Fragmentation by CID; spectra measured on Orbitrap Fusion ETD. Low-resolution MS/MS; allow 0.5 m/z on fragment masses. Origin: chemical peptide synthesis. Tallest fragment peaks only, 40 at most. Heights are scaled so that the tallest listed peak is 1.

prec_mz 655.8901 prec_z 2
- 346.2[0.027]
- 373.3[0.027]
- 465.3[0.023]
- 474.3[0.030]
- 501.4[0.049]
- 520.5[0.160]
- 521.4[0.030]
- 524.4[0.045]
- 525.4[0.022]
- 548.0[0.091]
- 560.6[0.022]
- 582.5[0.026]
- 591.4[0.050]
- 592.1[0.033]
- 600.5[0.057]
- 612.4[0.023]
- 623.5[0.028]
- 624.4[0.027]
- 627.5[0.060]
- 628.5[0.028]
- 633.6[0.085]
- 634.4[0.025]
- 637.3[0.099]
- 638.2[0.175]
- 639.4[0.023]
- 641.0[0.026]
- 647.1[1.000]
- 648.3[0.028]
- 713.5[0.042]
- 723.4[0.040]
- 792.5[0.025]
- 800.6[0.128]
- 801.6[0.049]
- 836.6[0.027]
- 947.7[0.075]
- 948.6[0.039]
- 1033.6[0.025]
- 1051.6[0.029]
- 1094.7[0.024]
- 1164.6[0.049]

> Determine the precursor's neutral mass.
From (m/z − 1.00728) × 2 we get 1309.766 Da.

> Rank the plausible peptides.
ESFFSLVKLLK
Match confidence: almost certain, 99%

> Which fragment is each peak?
346.2 -> b3-18 | 373.3 -> y3 | 501.4 -> y4 | 548.0 -> y9(2+) | 591.4 -> y10(2+) | 600.5 -> y5 | 647.1 -> parent-18(2+) | 713.5 -> y6 | 792.5 -> b7-18 | 800.6 -> y7 | 801.6 -> y7 M+1 | 947.7 -> y8 | 948.6 -> y8 M+1 | 1033.6 -> b9-18 | 1051.6 -> b9 | 1094.7 -> y9 | 1164.6 -> b10